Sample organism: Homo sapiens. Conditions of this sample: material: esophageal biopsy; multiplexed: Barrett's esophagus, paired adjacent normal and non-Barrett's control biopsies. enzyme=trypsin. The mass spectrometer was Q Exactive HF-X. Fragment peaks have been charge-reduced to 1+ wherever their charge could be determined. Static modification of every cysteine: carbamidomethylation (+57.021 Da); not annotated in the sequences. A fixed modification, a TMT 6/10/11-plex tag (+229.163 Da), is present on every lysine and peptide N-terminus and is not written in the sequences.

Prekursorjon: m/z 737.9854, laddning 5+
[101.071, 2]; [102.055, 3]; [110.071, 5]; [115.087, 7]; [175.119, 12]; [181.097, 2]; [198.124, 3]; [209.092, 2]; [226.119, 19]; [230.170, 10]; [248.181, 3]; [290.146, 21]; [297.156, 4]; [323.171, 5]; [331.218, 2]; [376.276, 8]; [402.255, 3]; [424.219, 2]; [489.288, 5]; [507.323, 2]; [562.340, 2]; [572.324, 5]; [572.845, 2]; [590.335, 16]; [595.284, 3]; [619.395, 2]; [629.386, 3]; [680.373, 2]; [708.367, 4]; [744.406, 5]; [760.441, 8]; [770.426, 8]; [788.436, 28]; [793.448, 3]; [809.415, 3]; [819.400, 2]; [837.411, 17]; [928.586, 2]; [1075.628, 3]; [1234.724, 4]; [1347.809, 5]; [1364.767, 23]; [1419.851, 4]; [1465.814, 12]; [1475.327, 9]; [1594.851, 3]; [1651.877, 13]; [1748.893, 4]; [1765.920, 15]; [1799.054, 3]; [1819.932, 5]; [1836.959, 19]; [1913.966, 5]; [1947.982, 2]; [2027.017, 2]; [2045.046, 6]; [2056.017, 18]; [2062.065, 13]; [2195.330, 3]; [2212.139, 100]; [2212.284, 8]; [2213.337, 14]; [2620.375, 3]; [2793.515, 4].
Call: TASTPTPPQTGGGLEPQANGETPQVAVIVRPDDR - 0.90
Elemental formula: C154[13C]4H258N45[15N]O55
Matched intensity: 47%
Cleavages seen: 14 of 33
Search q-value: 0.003
Neutral mass: 3684.891 Da
Annotated peaks: 101.071: imm(Q), 102.055: imm(E), 175.119: y1, 230.170: whole tag, 290.146: y2, 297.156: internal-PQA, 323.171: internal-PPQ, 331.218: b1, 402.255: b2, 424.219: internal-TPPQ, 489.288: b3, 562.340: a4, 572.324: b4-H2O, 590.335: b4, 760.441: a6, 770.426: b6-H2O, 788.436: b6, 1364.767: y12, 1465.814: y13, 1594.851: y14, 1651.877: y15, 1748.893: y16-NH3, 1765.920: y16, 1819.932: y17-NH3, 1836.959: y17, 1947.982: y18-NH3, 2045.046: y19-NH3, 2062.065: y19